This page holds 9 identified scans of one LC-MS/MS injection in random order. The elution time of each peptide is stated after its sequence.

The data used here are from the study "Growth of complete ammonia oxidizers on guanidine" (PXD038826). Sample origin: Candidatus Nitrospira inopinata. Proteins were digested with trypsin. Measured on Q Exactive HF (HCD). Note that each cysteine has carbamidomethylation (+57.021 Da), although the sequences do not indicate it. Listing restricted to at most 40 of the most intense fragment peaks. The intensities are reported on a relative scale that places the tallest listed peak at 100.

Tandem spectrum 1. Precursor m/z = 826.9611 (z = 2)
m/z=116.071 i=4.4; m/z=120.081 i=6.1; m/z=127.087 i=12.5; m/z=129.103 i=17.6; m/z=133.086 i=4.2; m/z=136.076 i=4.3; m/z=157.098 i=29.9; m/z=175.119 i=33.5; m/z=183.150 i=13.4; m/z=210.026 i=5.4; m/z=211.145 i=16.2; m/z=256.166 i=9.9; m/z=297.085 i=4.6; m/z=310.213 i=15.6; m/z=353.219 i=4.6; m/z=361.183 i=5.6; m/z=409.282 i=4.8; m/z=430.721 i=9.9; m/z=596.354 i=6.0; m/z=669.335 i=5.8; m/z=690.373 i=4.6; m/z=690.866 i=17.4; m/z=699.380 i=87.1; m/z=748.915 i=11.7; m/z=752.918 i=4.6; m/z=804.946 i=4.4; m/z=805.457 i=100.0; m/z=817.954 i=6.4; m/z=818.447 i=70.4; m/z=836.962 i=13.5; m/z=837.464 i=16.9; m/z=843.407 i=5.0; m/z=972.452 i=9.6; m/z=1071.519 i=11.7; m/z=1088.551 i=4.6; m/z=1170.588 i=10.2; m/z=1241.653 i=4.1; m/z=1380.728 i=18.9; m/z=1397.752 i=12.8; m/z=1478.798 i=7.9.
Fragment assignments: 129.10 a1, 157.10 b1, 175.12 y1, 183.15 internal-PI-28, 211.15 internal-PI, 256.17 b2, 310.21 internal-VPI, 353.22 b3, 361.18 y3, 409.28 internal-VPIV, 430.72 y7(2+), 690.37 y12-18(2+), 690.87 y12-17(2+), 699.38 y12(2+), 748.92 y13(2+), 817.95 parent-18(2+), 818.45 parent-17(2+), 843.41 y7-17, 972.45 y8-17, 1071.52 y9-17, 1088.55 y9, 1170.59 y10-17, 1380.73 y12-17, 1397.75 y12, 1478.80 b13
Rank 1: [+43.0058]-LVPIVVEQTNRGER
Confidence in the match: 90%
Retention time: 46.3 min

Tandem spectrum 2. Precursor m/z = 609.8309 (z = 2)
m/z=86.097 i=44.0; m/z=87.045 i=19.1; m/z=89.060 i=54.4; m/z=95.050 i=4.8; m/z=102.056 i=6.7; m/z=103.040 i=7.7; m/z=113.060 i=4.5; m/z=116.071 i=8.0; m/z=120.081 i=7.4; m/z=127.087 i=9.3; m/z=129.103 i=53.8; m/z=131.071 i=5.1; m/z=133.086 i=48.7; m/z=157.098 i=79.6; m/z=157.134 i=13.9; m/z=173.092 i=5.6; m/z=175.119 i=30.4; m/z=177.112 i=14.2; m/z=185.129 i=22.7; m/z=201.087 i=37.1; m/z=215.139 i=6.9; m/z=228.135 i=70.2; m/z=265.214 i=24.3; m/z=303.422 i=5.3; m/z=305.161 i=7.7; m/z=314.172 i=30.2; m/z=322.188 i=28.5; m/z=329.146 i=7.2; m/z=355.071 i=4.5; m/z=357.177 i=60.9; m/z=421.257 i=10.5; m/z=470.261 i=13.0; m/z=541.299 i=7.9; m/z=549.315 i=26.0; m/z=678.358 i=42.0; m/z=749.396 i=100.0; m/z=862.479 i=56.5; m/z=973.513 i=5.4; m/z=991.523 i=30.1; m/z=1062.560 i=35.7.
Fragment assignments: 86.10 imm L/I, 102.06 imm E, 120.08 imm F, 129.10 a1, 157.10 b1, 157.13 internal-LA-28, 173.09 internal-AE-28, 175.12 y1, 185.13 internal-LA, 201.09 internal-AE, 228.14 b2, 305.16 y2-17, 314.17 internal-AEL, 322.19 y2, 329.15 internal-AEQ, 357.18 b3, 421.26 y3, 470.26 b4, 541.30 b5, 549.32 y4, 678.36 y5, 749.40 y6, 862.48 y7, 973.51 y8-18, 991.52 y8, 1062.56 y9
Rank 1: [+43.0058]-LAELAEQVFR
Confidence in the match: 90%
Retention time: 82.1 min

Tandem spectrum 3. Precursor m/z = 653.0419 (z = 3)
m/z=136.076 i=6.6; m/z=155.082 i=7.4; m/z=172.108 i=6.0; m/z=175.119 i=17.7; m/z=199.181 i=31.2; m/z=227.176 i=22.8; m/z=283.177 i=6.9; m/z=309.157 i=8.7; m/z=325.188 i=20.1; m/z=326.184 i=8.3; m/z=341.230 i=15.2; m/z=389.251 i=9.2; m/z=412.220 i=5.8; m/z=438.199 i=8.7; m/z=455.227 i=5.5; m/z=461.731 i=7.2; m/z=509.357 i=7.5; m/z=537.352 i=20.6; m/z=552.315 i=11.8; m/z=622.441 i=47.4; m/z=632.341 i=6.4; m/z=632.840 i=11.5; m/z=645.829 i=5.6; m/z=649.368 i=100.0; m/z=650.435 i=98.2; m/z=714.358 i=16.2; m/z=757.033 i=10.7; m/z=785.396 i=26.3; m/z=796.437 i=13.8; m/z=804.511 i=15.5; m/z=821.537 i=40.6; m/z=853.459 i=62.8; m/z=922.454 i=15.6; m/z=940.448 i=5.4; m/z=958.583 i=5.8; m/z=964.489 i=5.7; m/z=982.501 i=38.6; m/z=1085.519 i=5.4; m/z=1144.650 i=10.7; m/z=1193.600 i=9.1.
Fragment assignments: 136.08 imm Y, 155.08 internal-PG, 175.12 y1, 325.19 y5(2+), 326.18 internal-PGK[+43.0058], 341.23 b3, 389.25 y3, 455.23 internal-PGK[+43.0058]E, 509.36 a5, 537.35 b5, 552.32 y4, 622.44 a6, 632.34 y5-17, 645.83 y11-17(2+), 649.37 y5, 650.44 b6, 796.44 y6, 804.51 b8, 853.46 y7, 958.58 b9-17, 964.49 y8-18, 982.50 y8, 1144.65 b11-17, 1193.60 y10-17
Rank 1: ALRPVIPGK[+43.0058]EGFPYTLR
Confidence in the match: 90%
Retention time: 45.0 min

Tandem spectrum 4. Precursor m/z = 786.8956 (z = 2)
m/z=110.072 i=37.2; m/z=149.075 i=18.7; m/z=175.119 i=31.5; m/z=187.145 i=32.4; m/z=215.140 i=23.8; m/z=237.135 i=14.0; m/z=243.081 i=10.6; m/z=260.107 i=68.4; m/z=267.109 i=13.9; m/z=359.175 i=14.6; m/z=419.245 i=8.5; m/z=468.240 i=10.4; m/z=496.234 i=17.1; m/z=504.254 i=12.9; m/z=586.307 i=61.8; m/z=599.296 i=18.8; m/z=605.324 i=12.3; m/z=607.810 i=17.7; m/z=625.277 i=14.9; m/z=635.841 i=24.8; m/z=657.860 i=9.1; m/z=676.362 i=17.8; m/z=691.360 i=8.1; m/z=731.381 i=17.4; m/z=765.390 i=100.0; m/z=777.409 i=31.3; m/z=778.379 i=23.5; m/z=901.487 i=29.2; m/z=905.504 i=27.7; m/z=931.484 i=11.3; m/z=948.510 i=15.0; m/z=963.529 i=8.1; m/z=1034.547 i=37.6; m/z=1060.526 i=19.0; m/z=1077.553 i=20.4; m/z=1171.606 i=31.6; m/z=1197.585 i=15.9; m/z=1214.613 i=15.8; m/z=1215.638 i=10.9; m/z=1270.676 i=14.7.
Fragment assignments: 110.07 imm H, 175.12 y1, 237.14 internal-VH, 243.08 b2-17, 260.11 b2, 267.11 internal-HE, 359.18 b3, 419.25 y3, 468.24 a4, 496.23 b4, 599.30 y9-17(2+), 605.32 y4, 607.81 y9(2+), 625.28 b5, 676.36 y5, 777.41 y6, 778.38 parent-17(2+), 931.48 y7-17, 948.51 y7, 1060.53 y8-17, 1077.55 y8, 1197.59 y9-17, 1214.61 y9
Rank 1: MQVHEK[+43.0058]TAWMLR
Confidence in the match: 90%
Retention time: 32.2 min

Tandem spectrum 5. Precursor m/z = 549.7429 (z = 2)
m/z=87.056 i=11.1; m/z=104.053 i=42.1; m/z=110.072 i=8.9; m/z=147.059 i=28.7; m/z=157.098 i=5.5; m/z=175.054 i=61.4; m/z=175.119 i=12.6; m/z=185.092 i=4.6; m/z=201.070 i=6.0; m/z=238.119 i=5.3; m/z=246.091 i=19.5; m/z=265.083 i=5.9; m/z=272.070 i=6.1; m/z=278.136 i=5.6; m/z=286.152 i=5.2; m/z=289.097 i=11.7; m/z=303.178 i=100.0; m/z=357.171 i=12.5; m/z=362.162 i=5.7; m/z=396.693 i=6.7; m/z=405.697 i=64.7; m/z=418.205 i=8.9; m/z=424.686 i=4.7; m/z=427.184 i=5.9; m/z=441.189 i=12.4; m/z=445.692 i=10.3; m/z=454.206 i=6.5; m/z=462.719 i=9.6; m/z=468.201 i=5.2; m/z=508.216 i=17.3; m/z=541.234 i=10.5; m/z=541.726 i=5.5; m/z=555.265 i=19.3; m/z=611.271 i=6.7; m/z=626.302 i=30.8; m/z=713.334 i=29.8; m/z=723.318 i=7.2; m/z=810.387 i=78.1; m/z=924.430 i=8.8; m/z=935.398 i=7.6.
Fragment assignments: 87.06 imm N, 104.05 imm M, 110.07 imm H, 147.06 a1, 157.10 internal-PS-28, 175.05 b1, 175.12 y1, 185.09 internal-PS, 272.07 b2-17, 278.14 y4(2+), 286.15 y2-17, 289.10 b2, 303.18 y2, 357.17 y6(2+), 396.69 y7-18(2+), 405.70 y7(2+), 418.21 y3, 454.21 y8-17(2+), 462.72 y8(2+), 508.22 internal-PSAHD, 541.23 parent-17(2+), 555.27 y4, 626.30 y5, 713.33 y6, 810.39 y7, 924.43 y8
Rank 1: [+43.0058]-MNPSAHDQR
Confidence in the match: 90%
Retention time: 11.2 min

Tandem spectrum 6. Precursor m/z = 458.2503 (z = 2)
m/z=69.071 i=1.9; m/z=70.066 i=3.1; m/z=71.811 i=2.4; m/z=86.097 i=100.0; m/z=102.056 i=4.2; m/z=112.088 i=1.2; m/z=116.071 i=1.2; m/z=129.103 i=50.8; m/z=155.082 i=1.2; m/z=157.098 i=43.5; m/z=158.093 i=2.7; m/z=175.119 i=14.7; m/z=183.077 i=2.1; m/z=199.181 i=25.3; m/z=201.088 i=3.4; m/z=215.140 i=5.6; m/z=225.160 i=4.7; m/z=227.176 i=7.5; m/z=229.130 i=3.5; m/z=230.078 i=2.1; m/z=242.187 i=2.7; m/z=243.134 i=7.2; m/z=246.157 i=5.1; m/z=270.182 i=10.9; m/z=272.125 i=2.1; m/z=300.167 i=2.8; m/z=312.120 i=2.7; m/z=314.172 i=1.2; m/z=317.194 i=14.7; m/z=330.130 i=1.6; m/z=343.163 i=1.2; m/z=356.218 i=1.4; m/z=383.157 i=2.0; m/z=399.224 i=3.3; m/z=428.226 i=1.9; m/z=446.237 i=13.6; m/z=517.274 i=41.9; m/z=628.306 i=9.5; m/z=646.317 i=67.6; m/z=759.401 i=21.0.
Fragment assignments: 86.10 imm L/I, 102.06 imm E, 112.09 imm R-17, 129.10 a1, 157.10 b1, 158.09 y1-17, 175.12 y1, 183.08 internal-EA-18, 201.09 internal-EA, 215.14 internal-IE-28, 229.13 y2-17, 242.19 a2, 243.13 internal-IE, 246.16 y2, 270.18 b2, 272.13 internal-AEA, 300.17 y3-17, 312.12 internal-EAE-18, 314.17 internal-IEA, 317.19 y3, 330.13 internal-EAE, 343.16 internal-AEAA, 399.22 b3, 428.23 y4-18, 446.24 y4, 517.27 y5, 628.31 y6-18, 646.32 y6, 759.40 y7
Rank 1: [+43.0058]-LIEAEAAR
Confidence in the match: 90%
Retention time: 38.1 min

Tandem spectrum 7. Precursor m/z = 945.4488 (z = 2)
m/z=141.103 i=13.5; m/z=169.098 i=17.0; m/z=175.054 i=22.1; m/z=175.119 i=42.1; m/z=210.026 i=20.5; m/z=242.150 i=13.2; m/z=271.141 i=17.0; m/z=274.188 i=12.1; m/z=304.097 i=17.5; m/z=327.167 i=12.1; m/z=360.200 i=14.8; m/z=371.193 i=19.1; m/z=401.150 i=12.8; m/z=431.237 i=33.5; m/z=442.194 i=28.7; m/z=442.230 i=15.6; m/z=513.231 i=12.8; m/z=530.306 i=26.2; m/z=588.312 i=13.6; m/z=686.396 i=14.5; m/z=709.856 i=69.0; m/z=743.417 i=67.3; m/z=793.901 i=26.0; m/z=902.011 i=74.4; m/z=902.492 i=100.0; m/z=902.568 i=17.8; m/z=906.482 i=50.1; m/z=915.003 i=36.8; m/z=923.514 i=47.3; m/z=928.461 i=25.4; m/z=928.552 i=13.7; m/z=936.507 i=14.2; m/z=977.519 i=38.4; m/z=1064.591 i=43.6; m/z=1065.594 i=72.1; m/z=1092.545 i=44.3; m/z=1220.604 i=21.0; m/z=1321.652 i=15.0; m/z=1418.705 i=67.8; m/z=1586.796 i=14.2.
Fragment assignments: 141.10 internal-PA-28, 169.10 internal-PA, 175.05 b1, 175.12 y1, 242.15 internal-VAA, 304.10 b2, 327.17 internal-PTQ, 360.20 y3, 401.15 b3, 431.24 y4, 442.19 internal-PTQD, 513.23 internal-PTQDA, 530.31 y5, 686.40 y7, 709.86 y14(2+), 743.42 y8, 793.90 y16(2+), 906.48 y9, 977.52 y10, 1092.55 y11, 1220.60 y12, 1321.65 y13, 1418.71 y14, 1586.80 y16
Rank 1: [+43.0058]-MEPAPTQDAYGGVVAANR
Confidence in the match: 85%
Other candidates: something else, 15%
Retention time: 42.3 min

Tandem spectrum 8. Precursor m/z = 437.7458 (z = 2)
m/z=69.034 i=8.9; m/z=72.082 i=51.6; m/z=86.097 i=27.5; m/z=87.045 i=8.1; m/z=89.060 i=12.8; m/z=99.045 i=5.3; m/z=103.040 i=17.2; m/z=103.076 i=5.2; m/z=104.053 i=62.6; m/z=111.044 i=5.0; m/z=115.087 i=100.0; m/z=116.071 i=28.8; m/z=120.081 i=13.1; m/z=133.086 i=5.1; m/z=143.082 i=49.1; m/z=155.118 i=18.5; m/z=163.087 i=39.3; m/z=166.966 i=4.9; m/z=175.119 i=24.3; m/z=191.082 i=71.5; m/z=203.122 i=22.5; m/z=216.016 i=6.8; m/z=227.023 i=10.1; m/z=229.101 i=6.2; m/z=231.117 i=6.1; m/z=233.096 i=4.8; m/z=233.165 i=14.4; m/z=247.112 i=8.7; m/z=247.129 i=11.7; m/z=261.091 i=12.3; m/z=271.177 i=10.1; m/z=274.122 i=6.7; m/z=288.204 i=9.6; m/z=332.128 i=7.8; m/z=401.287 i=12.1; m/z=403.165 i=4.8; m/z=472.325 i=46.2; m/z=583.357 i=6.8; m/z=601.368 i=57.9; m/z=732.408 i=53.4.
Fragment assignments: 72.08 imm V, 86.10 imm L/I, 104.05 imm M, 115.09 a1, 143.08 b1, 175.12 y1, 233.10 internal-ME-28, 261.09 internal-ME, 271.18 y2-17, 274.12 b2, 288.20 y2, 332.13 internal-MEA, 401.29 y3, 403.17 b3, 472.33 y4, 583.36 y5-18, 601.37 y5, 732.41 y6
Rank 1: [+43.0058]-VMEAILR
Confidence in the match: 90%
Retention time: 61.5 min

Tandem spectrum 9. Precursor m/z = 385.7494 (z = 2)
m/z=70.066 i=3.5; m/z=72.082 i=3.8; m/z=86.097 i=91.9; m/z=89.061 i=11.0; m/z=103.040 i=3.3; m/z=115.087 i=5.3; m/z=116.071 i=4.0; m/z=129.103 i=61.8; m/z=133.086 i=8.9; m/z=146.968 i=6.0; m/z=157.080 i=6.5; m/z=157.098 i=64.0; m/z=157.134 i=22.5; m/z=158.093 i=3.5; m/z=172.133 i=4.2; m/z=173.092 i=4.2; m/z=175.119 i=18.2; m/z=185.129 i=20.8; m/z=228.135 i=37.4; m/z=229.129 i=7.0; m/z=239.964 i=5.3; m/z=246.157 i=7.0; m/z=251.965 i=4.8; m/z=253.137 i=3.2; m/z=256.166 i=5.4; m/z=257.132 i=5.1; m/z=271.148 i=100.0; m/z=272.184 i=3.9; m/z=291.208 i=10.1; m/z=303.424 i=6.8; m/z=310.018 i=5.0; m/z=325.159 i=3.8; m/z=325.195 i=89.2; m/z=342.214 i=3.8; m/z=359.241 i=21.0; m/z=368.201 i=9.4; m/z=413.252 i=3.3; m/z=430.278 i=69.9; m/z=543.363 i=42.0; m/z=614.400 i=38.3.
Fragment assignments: 86.10 imm L/I, 129.10 a1, 157.10 b1, 157.13 internal-AI-28, 158.09 y1-17, 175.12 y1, 185.13 internal-AI, 228.14 b2, 229.13 y2-17, 246.16 y2, 256.17 internal-AIA, 272.18 y5(2+), 342.21 y3-17, 359.24 y3, 413.25 y4-17, 430.28 y4, 543.36 y5, 614.40 y6
Rank 1: [+43.0058]-LAIALAR
Confidence in the match: 90%
Retention time: 51.5 min